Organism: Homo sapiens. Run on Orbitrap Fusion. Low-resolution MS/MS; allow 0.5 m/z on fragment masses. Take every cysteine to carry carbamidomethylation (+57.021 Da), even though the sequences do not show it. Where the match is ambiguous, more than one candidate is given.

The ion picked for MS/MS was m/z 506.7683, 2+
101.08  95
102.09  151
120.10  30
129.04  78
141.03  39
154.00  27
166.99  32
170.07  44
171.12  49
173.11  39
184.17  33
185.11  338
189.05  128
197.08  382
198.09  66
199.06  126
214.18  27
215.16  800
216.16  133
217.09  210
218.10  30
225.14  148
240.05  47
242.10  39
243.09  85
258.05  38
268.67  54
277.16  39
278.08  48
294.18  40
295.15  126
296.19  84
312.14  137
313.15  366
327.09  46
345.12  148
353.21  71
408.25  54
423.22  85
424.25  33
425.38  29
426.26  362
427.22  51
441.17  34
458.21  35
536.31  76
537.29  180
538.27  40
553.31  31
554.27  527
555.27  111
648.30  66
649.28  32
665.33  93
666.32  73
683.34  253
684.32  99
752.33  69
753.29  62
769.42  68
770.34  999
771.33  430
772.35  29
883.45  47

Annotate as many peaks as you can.
a1 at 102.09; y1-H2O at 166.99; y1 at 185.11; a2 at 215.16; b2-H2O at 225.14; b2 at 243.09; y2-H2O at 295.15; b3-H2O at 312.14; y2 at 313.15; y3-H2O at 408.25; y3 at 426.26; y3 iso1 at 427.22; b4-H2O at 441.17; y4-H2O at 536.31; y4-NH3 at 537.29; y4-NH3 iso1 at 538.27; y4 at 554.27; y4 iso1 at 555.27; y5-H2O at 665.33; y5 at 683.34; y5 iso1 at 684.32; y6-H2O at 752.33; y6 at 770.34; y6 iso1 at 771.33; y7 at 883.45

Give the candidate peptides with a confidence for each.
ELSEQIQR[Label:13C(6)15N(4)] (prob. 0.99)

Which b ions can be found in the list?
b2.

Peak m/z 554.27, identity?
m/z 554.27 is y4: the last 4 residues (QIQR), charge 1+.